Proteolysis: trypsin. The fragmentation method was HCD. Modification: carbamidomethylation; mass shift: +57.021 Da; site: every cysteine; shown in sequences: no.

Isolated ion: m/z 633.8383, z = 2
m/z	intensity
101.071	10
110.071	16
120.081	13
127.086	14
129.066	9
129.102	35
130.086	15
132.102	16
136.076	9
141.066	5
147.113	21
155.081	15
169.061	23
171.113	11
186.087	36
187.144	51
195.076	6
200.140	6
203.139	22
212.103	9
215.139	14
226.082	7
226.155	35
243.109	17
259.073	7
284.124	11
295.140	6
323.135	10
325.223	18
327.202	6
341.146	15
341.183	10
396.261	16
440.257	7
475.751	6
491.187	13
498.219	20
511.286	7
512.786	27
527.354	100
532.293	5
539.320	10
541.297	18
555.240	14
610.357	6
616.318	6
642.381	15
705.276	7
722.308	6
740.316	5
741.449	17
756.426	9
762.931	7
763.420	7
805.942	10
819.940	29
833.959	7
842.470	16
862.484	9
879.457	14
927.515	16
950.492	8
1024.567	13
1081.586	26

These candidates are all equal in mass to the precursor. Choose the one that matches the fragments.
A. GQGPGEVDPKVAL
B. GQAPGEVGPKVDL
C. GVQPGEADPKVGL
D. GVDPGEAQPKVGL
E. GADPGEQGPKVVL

Chosen: A (GQGPGEVDPKVAL).

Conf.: confident, 99%
Peak assignments:
y1 132.102
y2 203.139
y5 527.354
y6 642.381
y7 741.449
y9 927.515
y10 1024.567
y10^2 512.786
y11 1081.586
y11^2 541.297
b2 186.087
b3 243.109
b8 740.316
y11-H2O^2 532.293
b2-NH3 169.061
b3-NH3 226.082
b4-NH3 323.135
b8-H2O 722.308
internal-GPG 212.103
internal-PGE 284.124
internal-PKV 325.223
internal-GPGE 341.146
internal-DPK 341.183
internal-PKVA 396.261
internal-PGEVD 498.219
imm(Q) 101.071